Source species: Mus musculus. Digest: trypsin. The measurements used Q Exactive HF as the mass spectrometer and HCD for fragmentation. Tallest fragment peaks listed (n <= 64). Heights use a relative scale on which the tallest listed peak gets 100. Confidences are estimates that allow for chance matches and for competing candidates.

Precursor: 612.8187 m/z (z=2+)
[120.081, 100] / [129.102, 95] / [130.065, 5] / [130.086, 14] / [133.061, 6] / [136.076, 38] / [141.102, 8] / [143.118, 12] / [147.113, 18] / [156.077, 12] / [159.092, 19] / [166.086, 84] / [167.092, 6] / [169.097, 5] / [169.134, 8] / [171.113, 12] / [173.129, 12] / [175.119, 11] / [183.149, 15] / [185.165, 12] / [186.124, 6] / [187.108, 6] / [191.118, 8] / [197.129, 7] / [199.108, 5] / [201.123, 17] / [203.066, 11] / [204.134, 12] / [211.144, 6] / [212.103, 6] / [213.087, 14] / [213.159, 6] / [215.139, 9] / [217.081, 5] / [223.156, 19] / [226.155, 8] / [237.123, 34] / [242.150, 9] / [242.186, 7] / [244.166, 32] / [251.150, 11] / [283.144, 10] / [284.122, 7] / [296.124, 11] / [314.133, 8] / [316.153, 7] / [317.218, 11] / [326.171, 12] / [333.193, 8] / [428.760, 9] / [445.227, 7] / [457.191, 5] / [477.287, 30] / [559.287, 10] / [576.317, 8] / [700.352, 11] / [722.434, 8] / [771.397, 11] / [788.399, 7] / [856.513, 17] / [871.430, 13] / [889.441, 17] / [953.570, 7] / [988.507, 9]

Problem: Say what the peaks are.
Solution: 166.086 -> y1 +F; 237.123 -> y2 +A; 242.186 -> b2 +KI; 576.317 -> b5 +GYN; 788.399 -> b7 +PD; 889.441 -> b8 +T; 445.227 -> b8++; 988.507 -> b9 +V; 559.287 -> b5-NH3; 871.430 -> b8-H2O; 296.124 -> internal PDT-H2O; 314.133 -> internal PDT; 316.153 -> internal DTV; 120.081 -> imm(F); 136.076 -> imm(Y)

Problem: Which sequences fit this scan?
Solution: KIGYNPDTVAF
Assignment confidence: 99%

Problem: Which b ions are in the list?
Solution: b2, b5, b7, b8 and b9.

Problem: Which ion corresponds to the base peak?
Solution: Ion imm(F) is the peak at m/z 120.081: the immonium ion of phenylalanine.

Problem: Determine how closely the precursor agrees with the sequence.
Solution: That is an error of +3.4 ppm, since the calculated m/z is 612.8166.

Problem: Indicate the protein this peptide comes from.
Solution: Elongation factor 1-alpha 1 (Eef1a1, P10126), residues 180 to 190.